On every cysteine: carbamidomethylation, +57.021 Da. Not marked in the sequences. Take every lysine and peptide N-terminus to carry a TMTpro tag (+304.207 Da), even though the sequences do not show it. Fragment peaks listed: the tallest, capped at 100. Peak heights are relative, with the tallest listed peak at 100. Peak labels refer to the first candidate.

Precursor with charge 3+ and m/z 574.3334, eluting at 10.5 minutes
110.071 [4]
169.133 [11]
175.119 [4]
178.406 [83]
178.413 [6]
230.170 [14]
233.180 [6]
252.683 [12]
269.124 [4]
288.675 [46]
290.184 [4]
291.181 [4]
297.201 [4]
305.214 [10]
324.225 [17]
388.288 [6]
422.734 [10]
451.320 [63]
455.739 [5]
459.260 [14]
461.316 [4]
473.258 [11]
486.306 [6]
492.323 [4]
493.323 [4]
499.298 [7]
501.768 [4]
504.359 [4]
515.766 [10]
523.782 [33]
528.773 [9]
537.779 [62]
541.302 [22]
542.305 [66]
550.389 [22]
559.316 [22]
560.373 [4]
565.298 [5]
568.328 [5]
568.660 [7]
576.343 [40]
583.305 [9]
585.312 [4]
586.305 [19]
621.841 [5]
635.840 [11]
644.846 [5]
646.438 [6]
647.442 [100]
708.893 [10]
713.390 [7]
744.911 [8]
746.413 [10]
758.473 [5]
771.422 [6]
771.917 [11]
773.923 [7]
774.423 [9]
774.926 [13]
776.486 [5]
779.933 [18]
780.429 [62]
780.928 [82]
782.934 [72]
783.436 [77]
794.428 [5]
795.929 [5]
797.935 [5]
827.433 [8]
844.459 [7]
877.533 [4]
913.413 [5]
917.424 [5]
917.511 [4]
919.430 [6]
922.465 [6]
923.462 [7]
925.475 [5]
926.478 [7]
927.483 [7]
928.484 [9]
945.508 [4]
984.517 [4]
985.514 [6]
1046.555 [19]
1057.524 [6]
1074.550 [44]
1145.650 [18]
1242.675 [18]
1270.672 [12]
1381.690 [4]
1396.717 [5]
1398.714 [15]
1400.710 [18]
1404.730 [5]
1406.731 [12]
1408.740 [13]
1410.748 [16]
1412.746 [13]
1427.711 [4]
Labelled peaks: 451.320 = y1 +K, 550.389 = y2 +V, 647.442 = y3 +P, 324.225 = y3 2+, 776.486 = y4 +E, 877.533 = y5 +T, 1145.650 = y8 +PGN, 461.316 = b1 +R, 576.343 = b2 +D, 288.675 = b2 2+, 844.459 = b5 +PGN, 422.734 = b5 2+, 945.508 = b6 +T, 473.258 = b6 2+, 1074.550 = b7 +E, 537.779 = b7 2+, 586.305 = b8 2+ +P, 1270.672 = b9 +V, 635.840 = b9 2+, 758.473 = y4-H2O, 1242.675 = y9-H2O, 621.841 = y9-H2O 2+, 559.316 = b2-NH3, 713.390 = b4-NH3, 827.433 = b5-NH3, 928.484 = b6-NH3, 1057.524 = b7-NH3, 528.773 = b7-H2O 2+, 917.511 = a6, 1046.555 = a7, 568.328 = precursor-H2O 3+, 568.660 = precursor-NH3 3+, 269.124 = internal-PGN, 305.214 = whole tag
Interpretation: RDPGNTEPVK
Assignment confidence: 99%
Modified residues: only the fixed ones | Elemental formula: C62[13C]14H127N17[15N]4O23 | Calculated mass: 1719.9765 Da | Matched intensity: 41% | Backbone bonds with an ion: 7 of 9 | Protein's organism: Homo sapiens | Residues whose order the peaks leave open: P3-N5

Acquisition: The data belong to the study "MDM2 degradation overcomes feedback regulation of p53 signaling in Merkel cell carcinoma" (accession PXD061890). Sample from Homo sapiens. Proteolysis was carried out with trypsin. The fragmentation method was HCD, and the measurements were made on Orbitrap Fusion Lumos.